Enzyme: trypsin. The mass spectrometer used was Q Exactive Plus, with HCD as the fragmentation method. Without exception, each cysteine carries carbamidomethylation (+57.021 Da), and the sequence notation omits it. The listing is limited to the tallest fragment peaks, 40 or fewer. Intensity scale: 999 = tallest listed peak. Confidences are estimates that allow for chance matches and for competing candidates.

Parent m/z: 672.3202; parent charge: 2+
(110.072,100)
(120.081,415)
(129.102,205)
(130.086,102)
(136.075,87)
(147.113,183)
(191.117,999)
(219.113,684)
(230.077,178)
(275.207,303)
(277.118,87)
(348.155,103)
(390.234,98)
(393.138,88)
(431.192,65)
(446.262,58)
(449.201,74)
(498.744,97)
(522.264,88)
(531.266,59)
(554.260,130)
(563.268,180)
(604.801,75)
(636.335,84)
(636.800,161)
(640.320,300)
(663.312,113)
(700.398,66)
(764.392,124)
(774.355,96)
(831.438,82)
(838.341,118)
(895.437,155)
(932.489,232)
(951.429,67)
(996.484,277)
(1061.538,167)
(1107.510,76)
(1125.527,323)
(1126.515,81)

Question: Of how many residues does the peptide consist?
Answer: 11 residues.

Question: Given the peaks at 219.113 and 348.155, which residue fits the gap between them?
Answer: The gap is 129.042, which matches glutamate (E), residue mass 129.043.

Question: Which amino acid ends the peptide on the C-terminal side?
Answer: K, lysine.

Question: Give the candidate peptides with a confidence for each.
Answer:
1. AFETMQM(ox)VDKK, 0.99

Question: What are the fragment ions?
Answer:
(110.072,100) [unassigned]
(120.081,415) [imm(F)]
(129.102,205) [y1-H2O]
(130.086,102) [y1-NH3]
(136.075,87) [unassigned]
(147.113,183) [y1]
(191.117,999) [a2]
(219.113,684) [b2]
(230.077,178) [unassigned]
(275.207,303) [y2]
(277.118,87) [int FE]
(348.155,103) [b3]
(390.234,98) [y3]
(393.138,88) [unassigned]
(431.192,65) [b4-H2O]
(446.262,58) [unassigned]
(449.201,74) [b4]
(498.744,97) [y8^2]
(522.264,88) [unassigned]
(531.266,59) [y9-CH4SO^2]
(554.260,130) [y9-H2O^2]
(563.268,180) [y9^2]
(604.801,75) [y10-CH4SO^2]
(636.335,84) [y5]
(636.800,161) [y10^2]
(640.320,300) [parent-CH4SO^2]
(663.312,113) [parent-H2O^2]
(700.398,66) [y6-CH4SO]
(764.392,124) [y6]
(774.355,96) [unassigned]
(831.438,82) [y7-CH4SO]
(838.341,118) [unassigned]
(895.437,155) [y7]
(932.489,232) [y8-CH4SO]
(951.429,67) [unassigned]
(996.484,277) [y8]
(1061.538,167) [unassigned]
(1107.510,76) [y9-H2O]
(1125.527,323) [y9]
(1126.515,81) [unassigned]

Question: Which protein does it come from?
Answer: Hyaluronan/mRNA-binding protein domain-containing protein (AXG93_402s1140, A0A176WDL4), residues 359 to 369 (other genes whose proteins hold it: 1).